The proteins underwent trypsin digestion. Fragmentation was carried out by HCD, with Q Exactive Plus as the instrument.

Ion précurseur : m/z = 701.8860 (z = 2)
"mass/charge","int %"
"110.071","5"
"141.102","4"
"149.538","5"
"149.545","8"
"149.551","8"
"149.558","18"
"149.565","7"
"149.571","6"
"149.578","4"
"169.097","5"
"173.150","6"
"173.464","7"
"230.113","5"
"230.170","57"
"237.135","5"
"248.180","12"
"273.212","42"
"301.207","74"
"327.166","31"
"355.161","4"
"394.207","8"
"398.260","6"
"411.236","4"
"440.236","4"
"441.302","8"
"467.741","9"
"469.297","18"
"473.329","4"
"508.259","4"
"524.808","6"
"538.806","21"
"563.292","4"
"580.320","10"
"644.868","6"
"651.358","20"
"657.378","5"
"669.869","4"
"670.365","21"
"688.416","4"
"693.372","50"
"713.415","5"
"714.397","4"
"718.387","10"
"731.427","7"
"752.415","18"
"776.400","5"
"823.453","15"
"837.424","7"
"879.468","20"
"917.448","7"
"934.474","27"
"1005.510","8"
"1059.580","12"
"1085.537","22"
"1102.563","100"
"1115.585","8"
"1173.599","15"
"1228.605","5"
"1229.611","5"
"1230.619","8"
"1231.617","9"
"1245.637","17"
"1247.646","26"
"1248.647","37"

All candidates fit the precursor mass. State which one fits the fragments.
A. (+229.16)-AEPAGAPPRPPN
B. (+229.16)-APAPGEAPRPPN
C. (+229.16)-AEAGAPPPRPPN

Candidate B.

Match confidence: 99%
Identified fragments: {"141.102": "internal PA-CO", "169.097": "internal PA", "230.113": "y2", "230.170": "whole tag", "273.212": "a1", "301.207": "b1", "327.166": "y3", "355.161": "internal APGE", "398.260": "b2", "441.302": "a3", "467.741": "y9 2+", "469.297": "b3", "538.806": "b9 2+", "563.292": "y5-NH3", "580.320": "y5", "651.358": "y6", "693.372": "prec-NH3 2+", "752.415": "b6", "823.453": "b7", "837.424": "y8", "917.448": "y9-NH3", "934.474": "y9", "1005.510": "y10", "1059.580": "b9-NH3", "1085.537": "y11-NH3", "1102.563": "y11"}